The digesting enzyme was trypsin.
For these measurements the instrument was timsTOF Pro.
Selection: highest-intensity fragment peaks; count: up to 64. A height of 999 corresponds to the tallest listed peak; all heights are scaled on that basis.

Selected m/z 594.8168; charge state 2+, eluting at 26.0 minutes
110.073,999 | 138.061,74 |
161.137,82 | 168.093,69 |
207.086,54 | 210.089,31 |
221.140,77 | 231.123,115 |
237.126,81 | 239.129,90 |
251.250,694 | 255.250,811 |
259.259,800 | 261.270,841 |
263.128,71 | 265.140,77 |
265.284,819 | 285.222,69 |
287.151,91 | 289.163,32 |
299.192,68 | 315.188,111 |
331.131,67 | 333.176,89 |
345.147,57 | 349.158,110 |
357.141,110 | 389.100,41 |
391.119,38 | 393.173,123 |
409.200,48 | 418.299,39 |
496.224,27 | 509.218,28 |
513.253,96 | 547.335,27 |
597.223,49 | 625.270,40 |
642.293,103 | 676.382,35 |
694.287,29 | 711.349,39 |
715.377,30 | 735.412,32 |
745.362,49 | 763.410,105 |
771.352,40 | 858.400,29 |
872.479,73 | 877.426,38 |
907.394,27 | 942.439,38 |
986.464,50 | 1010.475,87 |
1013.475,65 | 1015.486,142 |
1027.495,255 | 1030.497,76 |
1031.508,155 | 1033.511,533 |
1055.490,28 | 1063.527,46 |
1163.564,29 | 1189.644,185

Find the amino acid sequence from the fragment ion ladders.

The precursor, m/z 594.8168 with charge state 2+, has neutral mass 1187.619 Da.

Starting from water plus a proton (19.018), the y series reads from the C-terminus:
y2 289.163: +270.145 = possibly N + R
y4 513.253: +224.090 = possibly H + S
y5 642.293: +129.040 = E
y6 771.352: +129.059 = E
From the final y ion to the full peptide (MH+): 417.27 = L/I with the terminal +304.21

b ladder as read from the N-terminus, with a proton (1.007) as the base:
b1 418.299: +417.292 = L/I with the terminal +304.21
b2 547.335: +129.036 = E
b3 676.382: +129.047 = E
b4 763.410: +87.028 = S
Delta (MH+ - H2O - last b): 407.21 = a gap, left open

From b 763.410, y 289.163 and the neutral mass: 137.06 = H

From these steps alone: (tmtpro)-LEESH<gap 270.145>. I and L are not distinguished.

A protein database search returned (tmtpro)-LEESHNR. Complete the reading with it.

Gap 270.145 -> NR (270.144)
Total: 1187.622 Da calculated, 1187.619 Da from the precursor.

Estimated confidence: very high, 98%
Marked peaks:
  110.073 immonium H
  763.410 b4
  642.293 y5
  513.253 y4
  409.200 y3-17
  771.352 y6
  625.270 y5-17
  418.299 b1
  676.382 b3
  289.163 y2
  496.224 y4-17
  547.335 b2